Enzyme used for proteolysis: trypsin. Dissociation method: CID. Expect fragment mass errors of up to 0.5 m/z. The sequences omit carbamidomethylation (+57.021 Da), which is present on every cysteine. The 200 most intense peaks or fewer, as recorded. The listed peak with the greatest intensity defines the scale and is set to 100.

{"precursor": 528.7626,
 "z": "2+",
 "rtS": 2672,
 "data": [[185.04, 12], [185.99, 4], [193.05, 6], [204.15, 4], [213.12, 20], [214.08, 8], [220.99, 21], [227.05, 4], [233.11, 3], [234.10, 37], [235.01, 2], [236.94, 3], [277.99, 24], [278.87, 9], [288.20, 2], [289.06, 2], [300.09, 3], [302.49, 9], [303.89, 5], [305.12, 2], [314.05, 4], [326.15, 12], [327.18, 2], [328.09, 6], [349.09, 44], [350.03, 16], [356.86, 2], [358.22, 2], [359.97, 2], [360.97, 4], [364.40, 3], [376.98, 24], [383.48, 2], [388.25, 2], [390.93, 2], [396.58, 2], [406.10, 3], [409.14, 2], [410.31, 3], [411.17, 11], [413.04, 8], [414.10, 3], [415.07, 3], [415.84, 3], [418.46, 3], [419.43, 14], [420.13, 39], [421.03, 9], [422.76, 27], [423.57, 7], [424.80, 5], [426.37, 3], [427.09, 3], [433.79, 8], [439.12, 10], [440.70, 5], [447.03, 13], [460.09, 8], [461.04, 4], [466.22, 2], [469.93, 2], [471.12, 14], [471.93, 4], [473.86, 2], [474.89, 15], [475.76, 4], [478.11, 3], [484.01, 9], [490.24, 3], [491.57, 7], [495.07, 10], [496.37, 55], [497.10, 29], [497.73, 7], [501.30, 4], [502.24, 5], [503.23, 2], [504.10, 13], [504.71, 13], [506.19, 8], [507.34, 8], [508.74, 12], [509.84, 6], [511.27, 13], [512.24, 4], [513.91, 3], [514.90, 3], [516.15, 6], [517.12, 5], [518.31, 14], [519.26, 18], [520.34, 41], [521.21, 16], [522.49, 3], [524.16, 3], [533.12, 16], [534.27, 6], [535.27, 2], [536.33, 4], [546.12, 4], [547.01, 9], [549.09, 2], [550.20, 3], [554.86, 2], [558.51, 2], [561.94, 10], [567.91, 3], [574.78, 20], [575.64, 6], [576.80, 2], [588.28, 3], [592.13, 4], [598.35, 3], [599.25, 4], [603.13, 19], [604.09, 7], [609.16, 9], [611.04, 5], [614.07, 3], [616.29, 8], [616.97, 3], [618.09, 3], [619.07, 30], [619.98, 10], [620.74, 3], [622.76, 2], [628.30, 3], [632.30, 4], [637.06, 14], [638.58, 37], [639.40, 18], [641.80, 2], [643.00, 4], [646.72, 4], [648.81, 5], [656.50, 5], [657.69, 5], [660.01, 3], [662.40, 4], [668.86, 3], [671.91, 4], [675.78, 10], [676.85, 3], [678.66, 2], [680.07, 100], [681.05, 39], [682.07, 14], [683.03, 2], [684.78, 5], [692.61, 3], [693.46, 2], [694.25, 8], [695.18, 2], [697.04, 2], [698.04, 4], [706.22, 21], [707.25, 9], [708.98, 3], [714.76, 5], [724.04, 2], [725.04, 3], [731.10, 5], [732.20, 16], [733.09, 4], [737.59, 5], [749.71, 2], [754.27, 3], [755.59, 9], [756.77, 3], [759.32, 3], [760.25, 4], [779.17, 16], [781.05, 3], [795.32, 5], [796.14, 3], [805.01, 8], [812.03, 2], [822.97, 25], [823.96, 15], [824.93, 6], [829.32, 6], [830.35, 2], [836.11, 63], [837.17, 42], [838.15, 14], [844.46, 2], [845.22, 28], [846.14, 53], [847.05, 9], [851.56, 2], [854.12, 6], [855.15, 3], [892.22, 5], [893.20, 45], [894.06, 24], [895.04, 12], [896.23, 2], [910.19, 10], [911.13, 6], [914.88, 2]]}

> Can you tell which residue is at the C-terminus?
That is lysine (K).

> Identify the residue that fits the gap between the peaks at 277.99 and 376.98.
Here the gap is 98.99, a match for valine (V) with its residue mass of 99.07.

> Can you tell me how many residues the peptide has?
Its length is 9 residues.

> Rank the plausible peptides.
  YGGVM(ox)LWSK (99%)

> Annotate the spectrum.
y(5) 680.07 | y(7) 836.11 | y(8) 893.20 | y(7) 13C 837.17 | y(5) 13C 681.05 | y(3) 420.13 | y(2) 234.10 | b(6)-H2O 619.07 | y(8) 13C 894.06 | b(4) 376.98 | b(3) 277.99 | b(2) 220.99 | y(6) 779.17 | y(4) 533.12 | b(6) 637.06 | b(6)-H2O 13C 619.98 | b(8) 910.19 | y(3) 13C 421.03 | y(4) 13C 534.27 | b(8) 13C 911.13

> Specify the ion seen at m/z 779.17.
m/z 779.17 is assigned as y(6), that is, the last 6 residues (VMLWSK), charge 1+.

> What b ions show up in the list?
b2, b3, b4, b6 and b8.

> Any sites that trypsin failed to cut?
The peptide contains none.